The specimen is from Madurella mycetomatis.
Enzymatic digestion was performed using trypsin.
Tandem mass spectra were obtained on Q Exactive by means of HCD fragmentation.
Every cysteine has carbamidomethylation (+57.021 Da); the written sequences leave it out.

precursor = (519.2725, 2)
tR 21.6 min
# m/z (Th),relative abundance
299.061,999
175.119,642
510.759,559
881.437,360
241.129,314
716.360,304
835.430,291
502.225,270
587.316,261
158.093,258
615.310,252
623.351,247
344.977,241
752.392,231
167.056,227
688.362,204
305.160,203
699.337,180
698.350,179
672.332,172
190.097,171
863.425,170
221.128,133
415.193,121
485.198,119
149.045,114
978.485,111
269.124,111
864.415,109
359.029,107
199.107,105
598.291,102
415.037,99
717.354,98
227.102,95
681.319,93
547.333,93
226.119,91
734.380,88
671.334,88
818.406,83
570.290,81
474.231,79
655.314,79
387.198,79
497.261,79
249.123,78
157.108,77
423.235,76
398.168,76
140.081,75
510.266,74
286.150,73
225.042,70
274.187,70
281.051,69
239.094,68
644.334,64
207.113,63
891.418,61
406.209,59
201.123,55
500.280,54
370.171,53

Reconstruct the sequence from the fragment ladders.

Precursor neutral mass is 1036.530 Da (m/z 519.2725, charge state 2+).

y series, C-terminal end first, starting from the mass of water plus a proton (19.018):
y1 175.119: +156.101 = R
y3 423.235: +248.116 = a gap that fits F + T (order open)
y5 623.351: +200.116 = a gap that fits L/I + S, or T + V (order open)
y6 752.392: +129.041 = E
y7 881.437: +129.045 = E
From the end of the y ladder to the whole peptide (MH+): 156.10 = R

Here is the b series, read from the N-terminus and starting from a proton (1.007):
b2 286.150: +285.143 = a gap that fits E + R, or V + W (order open)
b3 415.193: +129.043 = E
b4 502.225: +87.032 = S
b5 615.310: +113.085 = L/I
b6 716.360: +101.050 = T
b7 863.425: +147.065 = F
Subtracting water and the last b ion from MH+: 156.10 = R

The peptide assignment is REESLTFR, for which the calculated mass is 1036.530 Da. The steps do not tell L from I, so the letters chosen there are not shown by the ladders.

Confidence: 0.99
Peak assignments:
157.108 → y1-H2O
158.093 → y1-NH3
175.119 → y1
201.123 → int(SL)
221.128 → int(TF-CO)
249.123 → int(TF)
269.124 → b2-NH3
286.150 → b2
305.160 → y2-NH3
387.198 → a3
398.168 → b3-NH3
406.209 → y3-NH3
415.193 → b3
423.235 → y3
474.231 → a4
485.198 → b4-NH3
502.225 → b4
510.266 → prec-H2O^2+
510.759 → prec-NH3^2+
587.316 → a5
615.310 → b5
623.351 → y5
688.362 → a6
698.350 → b6-H2O
699.337 → b6-NH3
716.360 → b6
734.380 → y6-H2O
752.392 → y6
835.430 → a7
863.425 → b7
864.415 → y7-NH3
881.437 → y7